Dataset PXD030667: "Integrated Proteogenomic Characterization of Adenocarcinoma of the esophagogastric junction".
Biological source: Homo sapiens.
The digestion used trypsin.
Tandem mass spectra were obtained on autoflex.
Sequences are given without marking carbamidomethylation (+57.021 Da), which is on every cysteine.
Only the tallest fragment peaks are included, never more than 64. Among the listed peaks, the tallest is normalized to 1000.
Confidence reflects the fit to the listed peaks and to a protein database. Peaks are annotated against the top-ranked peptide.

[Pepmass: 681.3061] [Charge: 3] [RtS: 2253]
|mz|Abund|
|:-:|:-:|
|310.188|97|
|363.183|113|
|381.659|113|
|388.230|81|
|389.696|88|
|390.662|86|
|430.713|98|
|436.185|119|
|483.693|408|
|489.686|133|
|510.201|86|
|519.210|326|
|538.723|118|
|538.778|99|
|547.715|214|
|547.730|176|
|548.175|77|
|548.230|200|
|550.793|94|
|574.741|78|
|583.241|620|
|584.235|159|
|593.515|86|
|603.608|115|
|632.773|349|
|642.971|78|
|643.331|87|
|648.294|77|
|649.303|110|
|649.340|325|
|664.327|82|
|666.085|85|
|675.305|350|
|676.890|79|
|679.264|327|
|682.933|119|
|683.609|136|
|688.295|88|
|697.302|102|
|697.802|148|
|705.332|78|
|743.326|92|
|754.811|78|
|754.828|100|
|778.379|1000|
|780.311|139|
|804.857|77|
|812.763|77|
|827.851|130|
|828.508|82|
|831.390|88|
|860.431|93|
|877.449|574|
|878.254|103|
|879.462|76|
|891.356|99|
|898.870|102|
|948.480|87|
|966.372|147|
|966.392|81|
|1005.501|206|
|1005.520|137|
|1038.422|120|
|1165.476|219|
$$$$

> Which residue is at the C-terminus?
Arginine, symbol R.

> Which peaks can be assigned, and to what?
b3-H3PO4 (363.183) | b6-H2O 2+ (381.659) | y4 (388.230) | y7 2+ (389.696) | b6 2+ (390.662) | y8-NH3 2+ (430.713) | b8 2+ (483.693) | b9-H2O 2+ (510.201) | b9 2+ (519.210) | b10-H2O 2+ (538.723) | y11 2+ (538.778) | b10 2+ (547.730) | b10 2+ isotope (548.230) | b11-NH3 2+ (574.741) | b11 2+ (583.241) | b12 2+ (632.773) | y6 (649.340) | prec-H2O 3+ (675.305) | b5 (679.264) | b13-H2O 2+ (688.295) | b13 2+ (697.302) | b13 2+ isotope (697.802) | b14-H3PO4 2+ (705.332) | y7 (778.379) | b6 (780.311) | b15 2+ (827.851) | y8-NH3 (860.431) | y8 (877.449) | b7-H2O (891.356) | y9 (948.480) | b8 (966.392) | y10 (1005.520) | b11 (1165.476)

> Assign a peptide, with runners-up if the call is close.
{"RHS[Phospho]FATEGAGAVENFAAAR": "fairly high, 95%"}